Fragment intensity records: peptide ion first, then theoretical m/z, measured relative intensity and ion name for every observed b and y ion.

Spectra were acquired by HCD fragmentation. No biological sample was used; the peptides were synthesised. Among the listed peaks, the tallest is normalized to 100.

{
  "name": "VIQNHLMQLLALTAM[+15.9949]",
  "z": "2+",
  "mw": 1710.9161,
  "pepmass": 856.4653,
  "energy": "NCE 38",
  "moz": [166.053, 213.160, 237.090, 338.138, 341.218, 451.222, 455.261, 482.755, 522.259, 539.297, 592.320, 595.839, 705.404, 836.445, 964.503, 1077.587, 1190.671, 1261.708, 1374.793],
  "i": [100, 6, 59, 19, 3, 5, 2, 26, 2, 14, 25, 2, 34, 28, 57, 51, 15, 13, 1],
  "annotation": ["y_1", "b_2", "y_2", "y_3", "b_3", "y_4", "b_4", "b_8²⁺", "y_5", "b_9²⁺", "b_5", "b_10²⁺", "b_6", "b_7", "b_8", "b_9", "b_10", "b_11", "b_12"]
}

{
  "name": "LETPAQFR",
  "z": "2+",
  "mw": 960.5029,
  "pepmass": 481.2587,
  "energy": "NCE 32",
  "moz": [175.119, 243.134, 309.672, 322.187, 344.182, 360.195, 450.246, 521.283, 618.336, 719.383, 848.426],
  "i": [6, 56, 39, 6, 7, 10, 11, 22, 100, 63, 16],
  "annotation": ["y_1", "b_2", "y_5²⁺", "y_2", "b_3", "y_6²⁺", "y_3", "y_4", "y_5", "y_6", "y_7"]
}

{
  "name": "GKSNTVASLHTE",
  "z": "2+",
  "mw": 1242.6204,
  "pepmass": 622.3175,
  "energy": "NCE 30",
  "moz": [148.060, 186.124, 249.108, 273.156, 386.167, 387.199, 488.246, 498.267, 499.251, 548.791, 586.283, 587.315, 593.807, 657.320, 745.384, 756.389, 857.436, 858.468, 971.479, 995.527, 1058.511],
  "i": [26, 100, 38, 18, 59, 9, 6, 41, 12, 38, 29, 18, 9, 59, 6, 35, 24, 29, 18, 18, 62],
  "annotation": ["y_1", "b_2", "y_2", "b_3", "y_3", "b_4", "b_5", "b_10²⁺", "y_4", "b_11²⁺", "y_5", "b_6", "y_11²⁺", "y_6", "b_8", "y_7", "y_8", "b_9", "y_9", "b_10", "y_10"]
}

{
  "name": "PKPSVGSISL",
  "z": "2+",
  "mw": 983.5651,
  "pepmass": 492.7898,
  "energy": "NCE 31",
  "moz": [132.102, 219.134, 226.155, 327.184, 332.218, 383.727, 427.243, 509.308, 566.330, 575.340, 653.362, 759.425, 766.446, 853.478, 887.520],
  "i": [41, 100, 36, 3, 4, 3, 7, 6, 2, 2, 36, 14, 35, 18, 3],
  "annotation": ["y_1", "y_2", "b_2", "b_7²⁺", "y_3", "b_8²⁺", "b_9²⁺", "b_5", "b_6", "y_6", "b_7", "y_8", "b_8", "b_9", "y_9"]
}